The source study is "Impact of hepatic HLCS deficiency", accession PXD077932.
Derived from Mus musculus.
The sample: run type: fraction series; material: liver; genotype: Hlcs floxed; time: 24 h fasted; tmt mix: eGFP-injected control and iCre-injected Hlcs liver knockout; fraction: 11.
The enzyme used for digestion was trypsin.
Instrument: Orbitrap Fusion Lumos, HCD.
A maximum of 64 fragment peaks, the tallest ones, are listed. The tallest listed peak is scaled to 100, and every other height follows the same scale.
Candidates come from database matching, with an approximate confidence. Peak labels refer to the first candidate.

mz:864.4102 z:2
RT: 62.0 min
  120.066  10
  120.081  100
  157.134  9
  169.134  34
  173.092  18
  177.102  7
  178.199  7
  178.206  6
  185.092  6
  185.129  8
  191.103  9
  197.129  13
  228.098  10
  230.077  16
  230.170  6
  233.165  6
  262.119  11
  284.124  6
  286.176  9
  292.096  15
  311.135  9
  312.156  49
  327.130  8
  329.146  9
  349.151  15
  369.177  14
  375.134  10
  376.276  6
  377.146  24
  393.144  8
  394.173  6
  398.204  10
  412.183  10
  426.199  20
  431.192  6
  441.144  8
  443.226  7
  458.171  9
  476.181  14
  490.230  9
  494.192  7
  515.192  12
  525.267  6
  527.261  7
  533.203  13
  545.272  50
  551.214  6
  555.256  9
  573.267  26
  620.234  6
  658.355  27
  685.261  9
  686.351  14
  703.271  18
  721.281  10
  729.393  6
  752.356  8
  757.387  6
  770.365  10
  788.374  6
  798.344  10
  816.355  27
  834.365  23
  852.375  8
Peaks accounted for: 120.066 [y1] | 191.103 [y2] | 292.096 [b3] | 393.144 [b4] | 494.192 [b5] | 551.214 [b6] | 852.375 [b9] | 173.092 [y2-H2O] | 286.176 [y3-H2O] | 228.098 [b3-CH4SO] | 329.146 [b4-CH4SO] | 375.134 [b4-H2O] | 476.181 [b5-H2O] | 533.203 [b6-H2O] | 620.234 [b7-H2O] | 721.281 [b8-H2O] | 788.374 [b9-CH4SO] | 834.365 [b9-H2O] | 230.077 [internal DGG] | 262.119 [internal GGF] | 312.156 [internal PVD] | 369.177 [internal PVDG] | 377.146 [internal DGGF] | 426.199 [internal PVDGG] | 573.267 [internal PVDGGF] | 120.081 [immonium F]
Plausible peptides: {"SGM[Oxidation]TTGSTLPVDGGFLAT": 0.90}
Modified residues: oxidation on M3
Elemental formula: C73H118N18O28S
Error: -1.5 ppm
Bond coverage: 7 of 17
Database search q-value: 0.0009
Species: Mus musculus
Neutral mass: 1726.806 Da